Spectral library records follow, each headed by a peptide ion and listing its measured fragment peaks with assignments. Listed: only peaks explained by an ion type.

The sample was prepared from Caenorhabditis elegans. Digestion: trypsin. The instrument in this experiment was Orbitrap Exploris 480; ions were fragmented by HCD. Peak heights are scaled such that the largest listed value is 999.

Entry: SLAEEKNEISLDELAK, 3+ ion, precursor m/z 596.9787
129.101	203	y1-H2O
147.112	98	y1
173.091	44	int. AE-CO
173.127	999	a2
201.086	48	int. AE
201.123	298	b2
218.149	70	y2
245.075	44	int. DE
272.158	34	b3
331.233	42	y3
460.277	36	y4
575.299	96	y5
665.320	30	b12 2+
688.391	50	y6
694.859	47	y12 2+
750.377	41	y13-H2O 2+
750.874	43	y13-NH3 2+
775.412	331	y7
786.399	49	b14 2+
794.901	263	y14 2+
888.498	85	y8
901.419	179	b8
1017.549	50	y9
1131.583	144	y10
Reliability: near certain, 99%